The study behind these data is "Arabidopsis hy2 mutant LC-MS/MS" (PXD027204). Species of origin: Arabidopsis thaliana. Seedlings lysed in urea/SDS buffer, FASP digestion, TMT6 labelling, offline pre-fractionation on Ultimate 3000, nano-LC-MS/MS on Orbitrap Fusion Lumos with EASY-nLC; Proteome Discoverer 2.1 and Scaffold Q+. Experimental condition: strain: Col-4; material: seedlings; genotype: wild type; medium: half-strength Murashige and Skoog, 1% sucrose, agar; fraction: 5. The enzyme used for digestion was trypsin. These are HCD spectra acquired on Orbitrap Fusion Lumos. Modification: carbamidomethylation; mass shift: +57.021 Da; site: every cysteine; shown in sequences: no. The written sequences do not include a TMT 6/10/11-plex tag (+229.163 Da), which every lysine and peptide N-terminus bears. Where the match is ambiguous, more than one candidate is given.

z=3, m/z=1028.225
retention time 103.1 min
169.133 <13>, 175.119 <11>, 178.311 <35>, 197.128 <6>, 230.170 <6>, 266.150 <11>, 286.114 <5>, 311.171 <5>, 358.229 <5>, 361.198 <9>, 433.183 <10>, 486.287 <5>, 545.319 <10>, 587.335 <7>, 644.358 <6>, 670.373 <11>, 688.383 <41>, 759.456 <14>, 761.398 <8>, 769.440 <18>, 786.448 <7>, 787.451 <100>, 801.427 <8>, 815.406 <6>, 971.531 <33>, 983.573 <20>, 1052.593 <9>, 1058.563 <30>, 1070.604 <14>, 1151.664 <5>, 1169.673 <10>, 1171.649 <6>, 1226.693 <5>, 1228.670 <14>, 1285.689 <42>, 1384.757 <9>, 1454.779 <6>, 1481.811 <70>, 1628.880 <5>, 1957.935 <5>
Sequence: QQTTVPVSVGGGNFPVGGLSPLSEAIWR (confidence 99%)
Elemental formula: C136[13C]4H221N36[15N]O41 | Matched intensity: 86% | Bond coverage: 21 of 27 | Source protein: ABC transporter G family member 11 (ABCG11, Q8RXN0) | Order taken from the database: P6-V7, G11-N13, P21-L22, S23-E24, A25-I26
Peak labels:
169.133  internal-VP-CO
175.119  y1
197.128  internal-VP
230.170  cleaved tag
286.114  internal-GGGN
311.171  internal-PVGG
358.229  b1
361.198  y2
486.287  b2
545.319  y4
587.335  b3
670.373  b4-H2O
688.383  b4
759.456  a5
761.398  y6
769.440  b5-H2O
787.451  b5
971.531  y8
983.573  b7
1052.593  b8-H2O
1058.563  y9
1070.604  b8
1151.664  b9-H2O
1169.673  b9
1171.649  y10
1226.693  b10
1228.670  y11
1285.689  y12
1384.757  y13
1454.779  b13
1481.811  y14
1628.880  y15